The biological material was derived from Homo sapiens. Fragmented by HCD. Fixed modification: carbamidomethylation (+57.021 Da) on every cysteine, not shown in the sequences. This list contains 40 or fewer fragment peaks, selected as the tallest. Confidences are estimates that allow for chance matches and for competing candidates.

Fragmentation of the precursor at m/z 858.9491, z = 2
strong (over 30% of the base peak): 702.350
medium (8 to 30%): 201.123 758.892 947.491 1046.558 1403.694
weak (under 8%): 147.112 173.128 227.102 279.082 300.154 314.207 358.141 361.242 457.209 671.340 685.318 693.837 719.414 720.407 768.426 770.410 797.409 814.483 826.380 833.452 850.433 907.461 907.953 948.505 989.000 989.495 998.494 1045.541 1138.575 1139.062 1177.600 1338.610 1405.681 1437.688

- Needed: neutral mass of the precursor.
  That works out to 1715.884 Da: (m/z − 1.00728) × 2.

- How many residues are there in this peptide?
  15 residues in total.

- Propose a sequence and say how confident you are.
  1) SLLPEMVNNPNFTIK [99%]

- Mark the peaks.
  y12++ at 702.350, y12+ at 1403.694, y13++ at 758.892, b2+ at 201.123, y8+ at 947.491, y9+ at 1046.558, b3+ at 314.207, y10+ at 1177.600, a2+ at 173.128, y7+ at 833.452, PE internal at 227.102, b7+ at 770.410, y3+ at 361.242, y12-NH3++ at 693.837, PEM internal at 358.141, y1+ at 147.112, PEMV internal at 457.209, b6+ at 671.340, prec-NH3++ at 850.433, b9+ at 998.494

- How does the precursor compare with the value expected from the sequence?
  theoretical_mz=858.9531; error=-4.7 ppm.

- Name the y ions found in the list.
  y1, y3, y7, y8, y9, y10, y12 and y13.